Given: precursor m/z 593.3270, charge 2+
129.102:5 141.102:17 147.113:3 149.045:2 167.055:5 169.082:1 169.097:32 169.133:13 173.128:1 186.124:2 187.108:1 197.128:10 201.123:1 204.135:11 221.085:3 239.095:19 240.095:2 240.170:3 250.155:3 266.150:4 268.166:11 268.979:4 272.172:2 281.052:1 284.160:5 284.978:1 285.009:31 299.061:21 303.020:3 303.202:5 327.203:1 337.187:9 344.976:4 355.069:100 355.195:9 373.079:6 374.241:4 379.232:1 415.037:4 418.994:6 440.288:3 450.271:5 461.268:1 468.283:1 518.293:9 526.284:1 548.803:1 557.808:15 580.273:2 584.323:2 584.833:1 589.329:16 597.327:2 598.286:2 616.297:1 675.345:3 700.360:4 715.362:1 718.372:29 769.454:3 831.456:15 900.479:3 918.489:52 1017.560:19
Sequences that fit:
* APVSIEAGSAVGK: firm
Chemical formula: C51H88N14O18; Explained intensity: 59%; Taxon: Homo sapiens; Precursor neutral mass: 1184.639 Da
Annotated peaks: y1-H2O+ at 129.102, a2+ at 141.102, y1+ at 147.113, b2+ at 169.097, int(PV-CO) at 169.133, int(SI-CO) at 173.128, y2-H2O+ at 186.124, y2-NH3+ at 187.108, int(PV) at 197.128, int(SI) at 201.123, y2+ at 204.135, a3+ at 240.170, b3-H2O+ at 250.155, int(PVS-H2O) at 266.150, b3+ at 268.166, int(PVS) at 284.160, y3+ at 303.202, a4+ at 327.203, b4-H2O+ at 337.187, b4+ at 355.195, y4+ at 374.241, a5+ at 440.288, b5-H2O+ at 450.271, y5+ at 461.268, b5+ at 468.283, y6+ at 518.293, int(PVSIE) at 526.284, y12-H2O++ at 548.803, y12++ at 557.808, parent-H2O++ at 584.323, y7+ at 589.329, b6+ at 597.327, y8-H2O+ at 700.360, y8+ at 718.372, y9+ at 831.456, y10-H2O+ at 900.479, y10+ at 918.489, y11+ at 1017.560

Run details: Taxonomy: Homo sapiens. Tandem mass spectra were obtained by HCD.